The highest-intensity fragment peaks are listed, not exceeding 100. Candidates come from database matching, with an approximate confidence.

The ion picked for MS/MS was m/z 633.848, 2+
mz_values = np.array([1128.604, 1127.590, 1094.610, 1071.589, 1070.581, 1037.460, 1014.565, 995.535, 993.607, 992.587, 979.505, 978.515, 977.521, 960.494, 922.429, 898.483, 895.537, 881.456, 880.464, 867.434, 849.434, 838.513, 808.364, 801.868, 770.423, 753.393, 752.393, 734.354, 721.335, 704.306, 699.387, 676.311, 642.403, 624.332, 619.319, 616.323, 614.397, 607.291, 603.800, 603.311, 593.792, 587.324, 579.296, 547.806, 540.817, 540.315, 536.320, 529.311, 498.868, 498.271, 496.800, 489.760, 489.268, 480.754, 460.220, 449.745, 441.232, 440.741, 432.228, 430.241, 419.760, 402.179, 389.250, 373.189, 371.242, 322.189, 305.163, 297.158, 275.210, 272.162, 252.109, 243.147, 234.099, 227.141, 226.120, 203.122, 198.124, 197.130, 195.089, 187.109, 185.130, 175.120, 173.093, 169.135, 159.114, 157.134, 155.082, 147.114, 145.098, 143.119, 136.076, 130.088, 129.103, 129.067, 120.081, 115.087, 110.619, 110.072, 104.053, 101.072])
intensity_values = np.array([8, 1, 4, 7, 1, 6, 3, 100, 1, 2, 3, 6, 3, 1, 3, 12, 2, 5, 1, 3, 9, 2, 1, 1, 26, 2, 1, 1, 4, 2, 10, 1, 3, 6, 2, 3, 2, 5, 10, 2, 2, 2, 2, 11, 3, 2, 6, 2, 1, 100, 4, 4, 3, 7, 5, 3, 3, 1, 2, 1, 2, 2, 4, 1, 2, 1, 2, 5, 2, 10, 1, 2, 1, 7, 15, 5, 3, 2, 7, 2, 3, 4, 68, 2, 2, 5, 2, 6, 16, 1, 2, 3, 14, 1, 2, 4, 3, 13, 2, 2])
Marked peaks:
immonium Q	101.072
immonium F	120.081
y1-H2O	129.103
y1-NH3	130.088
immonium Y	136.076
a2	145.098
y1	147.114
b2-H2O	155.082
internal-VP-CO	169.135
b2	173.093
internal-VP	197.130
internal-PQ-CO	198.124
internal-PQ	226.120
internal-NK	243.147
b3	272.162
y2	275.210
internal-PQA	297.158
y3-H2O	371.242
y3	389.250
y7-NH3 2+	441.232
y7 2+	449.745
internal-PQAY	460.220
y8-NH3 2+	489.760
y8 2+	498.271
y4	536.320
y9 2+	547.806
internal-PQAYF	607.291
y5	699.387
internal-PQAYFN	721.335
y6-NH3	753.393
y6	770.423
y7-NH3	881.456
y7	898.483
y8-NH3	978.515
y8	995.535
y9	1094.610
Possible peptides:
1. TAVPQAYFNKK - confident
Modified residues: none; Matched intensity: 71%; Bonds covered: 9 of 10; Protein: Tryptophan synthase beta chain (trpB, A0A1M6HEH4); Residues: 115-125; Precursor neutral mass: 1265.681 Da; Cleavage: one end was not made by the enzyme; Residues the ladder does not order: T1-A2

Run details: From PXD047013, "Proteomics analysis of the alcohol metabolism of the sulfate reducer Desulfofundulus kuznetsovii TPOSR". The analysed material came from Desulfofundulus sp. TPOSR. Sample details: strain: TPOSR (DSM 110707); genome: GCF_011393055.1; material: cells; treatment: lactate (20 mM) as electron donor; time: mid-exponential phase. The protease here was trypsin. The peptide ions were fragmented by HCD; the mass spectrometer was Orbitrap Exploris 480.